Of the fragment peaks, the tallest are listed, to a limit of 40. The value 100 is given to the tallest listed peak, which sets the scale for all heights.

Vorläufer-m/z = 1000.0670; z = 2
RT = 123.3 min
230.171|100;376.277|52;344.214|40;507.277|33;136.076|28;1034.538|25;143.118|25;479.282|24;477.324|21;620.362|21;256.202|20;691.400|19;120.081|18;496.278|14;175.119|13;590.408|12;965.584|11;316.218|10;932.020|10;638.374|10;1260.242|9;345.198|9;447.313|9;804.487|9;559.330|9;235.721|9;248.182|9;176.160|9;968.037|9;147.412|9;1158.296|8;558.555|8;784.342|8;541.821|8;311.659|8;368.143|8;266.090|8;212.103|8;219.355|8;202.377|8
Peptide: [TMT6plex]-NYIALDDFVELTK[TMT6plex]
ID confidence: 0.99
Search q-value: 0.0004
From protein: Wolframin (Wfs1, P56695)
Position in protein: 241-253
Observed mass: 1998.119 Da
Annotation:
y1: 376.277
y2: 477.324
y3: 590.408
y6: 965.584
b1: 344.214
b2: 507.277
b3: 620.362
b4: 691.400
b5: 804.487
b7: 1034.538
a1: 316.218
a2: 479.282
immonium F: 120.081
immonium Y: 136.076
whole tag: 230.171

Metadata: Sample origin: Mus musculus. Experimental condition: material: spinal cord, Triton X-100 insoluble fraction; extract: 0.5% Triton X-100 insoluble fraction. enzyme=trypsin. MS/MS acquired on Orbitrap Fusion Lumos.